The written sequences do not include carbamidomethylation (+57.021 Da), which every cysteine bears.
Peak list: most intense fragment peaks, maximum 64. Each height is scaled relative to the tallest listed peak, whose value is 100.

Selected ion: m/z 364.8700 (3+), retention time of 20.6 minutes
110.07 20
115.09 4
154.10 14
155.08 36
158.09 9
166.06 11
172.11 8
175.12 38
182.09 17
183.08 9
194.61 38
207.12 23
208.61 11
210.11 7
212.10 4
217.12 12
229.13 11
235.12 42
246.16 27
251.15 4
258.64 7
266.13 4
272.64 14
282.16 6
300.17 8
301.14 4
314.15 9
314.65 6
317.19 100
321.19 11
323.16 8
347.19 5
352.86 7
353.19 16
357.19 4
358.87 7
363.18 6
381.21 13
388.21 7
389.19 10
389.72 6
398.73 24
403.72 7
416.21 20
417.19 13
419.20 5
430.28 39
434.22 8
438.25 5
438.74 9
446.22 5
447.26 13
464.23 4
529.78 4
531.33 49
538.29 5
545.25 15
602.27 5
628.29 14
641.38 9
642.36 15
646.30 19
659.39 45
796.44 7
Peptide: QAPHQTLAAR
Conf.: 99%
Mods: none
Chemical formula: C46H77N17O14
Theoretical neutral mass: 1091.5836 Da
Matched intensity: 72%
Cleavages seen: 8 of 9
Protein's organism: Homo sapiens
Stretches of unproven order: Q1-A2
Marked peaks: y1 = 175.12, y2 = 246.16, y3 = 317.19, y4 = 430.28, y5 = 531.33, y6 = 659.39, y7 = 796.44, y7^2+ = 398.73, y8^2+ = 447.26, b4 = 434.22, y1-NH3 = 158.09, y2-NH3 = 229.13, y3-NH3 = 300.17, y6-H2O = 641.38, y6-NH3 = 642.36, y6-H2O^2+ = 321.19, y7-H2O^2+ = 389.72, y8-H2O^2+ = 438.25, y8-NH3^2+ = 438.74, b2-H2O = 182.09, b2-NH3 = 183.08, b4-H2O = 416.21, b4-NH3 = 417.19, b4-H2O^2+ = 208.61, b5-NH3 = 545.25, b5-H2O^2+ = 272.64, b6-NH3 = 646.30, b6-H2O^2+ = 323.16, a2 = 172.11, p-H2O^3+ = 358.87, internal PH-CO = 207.12, internal PH = 235.12, internal HQ = 266.13, internal PHQ = 363.18, internal PHQT = 464.23, imm. H = 110.07

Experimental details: The sample originates from Homo sapiens. The proteins had been digested by trypsin. Fragmented by HCD.